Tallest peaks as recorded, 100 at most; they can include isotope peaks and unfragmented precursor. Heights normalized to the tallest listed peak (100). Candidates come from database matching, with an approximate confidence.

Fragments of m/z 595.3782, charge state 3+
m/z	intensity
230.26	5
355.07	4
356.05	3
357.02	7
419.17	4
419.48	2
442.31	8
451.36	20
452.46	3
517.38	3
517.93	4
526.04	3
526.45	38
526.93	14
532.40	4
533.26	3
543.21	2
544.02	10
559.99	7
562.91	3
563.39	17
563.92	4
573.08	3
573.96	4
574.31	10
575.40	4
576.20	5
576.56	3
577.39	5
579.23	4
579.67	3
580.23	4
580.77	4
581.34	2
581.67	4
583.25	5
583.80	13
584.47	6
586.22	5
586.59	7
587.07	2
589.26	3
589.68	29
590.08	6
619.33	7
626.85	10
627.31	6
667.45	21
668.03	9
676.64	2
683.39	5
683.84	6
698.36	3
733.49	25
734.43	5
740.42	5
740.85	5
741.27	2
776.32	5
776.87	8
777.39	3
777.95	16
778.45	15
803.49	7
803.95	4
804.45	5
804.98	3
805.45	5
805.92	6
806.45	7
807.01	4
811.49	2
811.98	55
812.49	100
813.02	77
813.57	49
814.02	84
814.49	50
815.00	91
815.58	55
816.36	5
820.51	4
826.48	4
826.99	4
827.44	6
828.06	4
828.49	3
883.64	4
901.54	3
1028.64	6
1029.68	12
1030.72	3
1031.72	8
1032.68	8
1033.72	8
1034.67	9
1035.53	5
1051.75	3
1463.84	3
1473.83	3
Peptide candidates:
- [TMTpro]-NLSNPAK[TMTpro]K[TMTpro] | confident, 99%
Chemical formula: C61[13C]21H141N15[15N]6O21
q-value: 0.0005
Source protein: U4/U6 small nuclear ribonucleoprotein Prp3 (PRPF3, O43395)
Residues: 550-557
Protein's organism: Homo sapiens
Neutral mass: 1783.113 Da
Assignments: b1 419.17, b6-H2O^2 or y2^2 442.31, y1 451.36, y1 isotope 452.46, y4^2 526.45, b2 532.40, y5^2 583.80, precursor-H2O^3 589.68, b3 619.33, y6^2 626.85, b7^2 667.45, y7^2 683.39, b4 733.49, b4 isotope 734.43, b5-H2O 812.49, y2 883.64, b6 901.54, y4-NH3 1034.67, y4-NH3 isotope 1035.53, y4 1051.75

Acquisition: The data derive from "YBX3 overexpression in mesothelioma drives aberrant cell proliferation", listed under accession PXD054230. Species of origin: Homo sapiens. Conditions of this sample: material: cultured cells; mixed conditions: mesothelioma patient-derived cell lines 7T, 8T, 13T and healthy primary control cells. Enzyme: trypsin. Instrument: Orbitrap Fusion Lumos; fragmentation: CID. Fragment tolerance: 0.5 m/z.